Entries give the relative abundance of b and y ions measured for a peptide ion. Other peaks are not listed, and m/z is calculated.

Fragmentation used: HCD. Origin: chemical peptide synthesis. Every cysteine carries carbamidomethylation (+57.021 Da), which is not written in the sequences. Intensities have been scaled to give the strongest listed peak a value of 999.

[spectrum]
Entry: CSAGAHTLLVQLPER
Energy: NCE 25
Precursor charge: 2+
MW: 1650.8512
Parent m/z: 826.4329
mz        INTENSITY label
=============================
175.119   300       y1
304.162   186       y2
401.214   735       y3
584.225   291       b6
603.354   657       y10(2+)
642.357   384       y5
685.272   290       b7
702.902   228       y13(2+)
741.425   786       y6
854.509   696       y7
911.440   692       b9
967.594   660       y8
1010.509  321       b10
1068.641  999       y9
1205.700  659       y10
1251.651  316       b12

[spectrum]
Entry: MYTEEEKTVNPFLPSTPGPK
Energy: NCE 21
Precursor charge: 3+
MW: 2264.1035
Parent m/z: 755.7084
mz        INTENSITY label
=============================
295.111   164       b2
342.190   193       y7(2+)
396.159   35        b3
398.240   52        y4
398.732   39        y8(2+)
520.792   271       y10(2+)
577.814   93        y11(2+)
586.320   21        y6
613.274   138       b10(2+)
654.244   27        b5
661.800   105       b11(2+)
683.372   999       y7
735.334   189       b12(2+)
741.919   32        y14(2+)
791.877   130       b13(2+)
796.456   232       y8
806.441   27        y15(2+)
870.962   58        y16(2+)
935.483   67        y17(2+)
943.525   41        y9
986.007   314       y18(2+)
1040.578  116       y10
1067.539  63        y19(2+)
1111.498  53        b9
1225.541  135       b10

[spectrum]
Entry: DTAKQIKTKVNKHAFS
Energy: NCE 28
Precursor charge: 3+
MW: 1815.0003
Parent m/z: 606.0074
mz        INTENSITY label
=============================
106.050   142       y1
217.082   999       b2
253.118   476       y2
288.119   83        b3
443.753   149       b8(2+)
461.214   318       y4
465.761   124       y8(2+)
507.801   448       b9(2+)
516.285   469       y9(2+)
544.273   200       b5
557.335   272       b10(2+)
580.333   82        y10(2+)
589.309   140       y5
614.356   92        b11(2+)
636.875   108       y11(2+)
657.357   215       b6
678.404   416       b12(2+)
700.904   322       y12(2+)
703.352   312       y6
746.933   191       b13(2+)
764.952   270       y13(2+)
782.452   584       b14(2+)
785.452   76        b7
800.470   502       y14(2+)
802.421   292       y7
930.516   93        y8
1031.563  88        y9

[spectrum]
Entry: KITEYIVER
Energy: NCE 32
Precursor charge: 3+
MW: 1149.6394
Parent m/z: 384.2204
mz        INTENSITY label
=============================
175.119   914       y1
202.119   33        y3(2+)
242.186   40        b2
304.162   318       y2
343.234   18        b3
403.230   999       y3
472.277   140       b4
516.314   237       y4
635.340   76        b5
679.377   20        y5

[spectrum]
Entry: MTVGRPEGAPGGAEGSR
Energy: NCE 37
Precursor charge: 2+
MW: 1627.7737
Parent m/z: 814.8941
mz        INTENSITY label
=============================
175.119   193       y1
233.095   141       b2
262.151   29        y2
319.172   334       y3
542.755   72        y12(2+)
545.286   277       b5
591.290   31        b13(2+)
620.805   48        y13(2+)
698.850   49        y15(2+)
730.348   383       y8
771.382   134       b7
801.385   52        y9
828.403   54        b8
858.406   371       y10
899.440   216       b9
987.449   62        y11
1053.515  43        b11
1084.502  999       y12
1110.536  53        b12
1181.573  67        b13
1310.616  152       b14
1367.637  41        b15
1454.669  50        b16

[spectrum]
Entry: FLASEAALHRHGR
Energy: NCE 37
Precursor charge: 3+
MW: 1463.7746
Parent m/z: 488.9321
mz        INTENSITY label
=============================
175.119   68        y1
232.140   38        y2
261.160   130       b2
331.683   23        y5(2+)
369.199   103       y3
388.225   20        y6(2+)
423.744   33        y7(2+)
459.262   151       y8(2+)
523.784   65        y9(2+)
525.300   10        y4
567.300   290       y10(2+)
602.818   999       y11(2+)
659.360   164       y12(2+)
662.359   23        y5
775.443   7         y6

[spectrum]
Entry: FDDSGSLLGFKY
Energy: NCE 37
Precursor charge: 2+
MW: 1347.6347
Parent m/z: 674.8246
mz        INTENSITY label
=============================
182.081   79        y1
263.103   691       b2
310.176   999       y2
378.130   329       b3
457.245   200       y3
465.162   47        b4
514.266   639       y4
522.183   33        b5
609.215   25        b6
627.350   366       y5
740.434   98        y6
827.466   108       y7
884.488   196       y8
892.405   21        b9
971.520   216       y9
1086.547  323       y10
1201.573  209       y11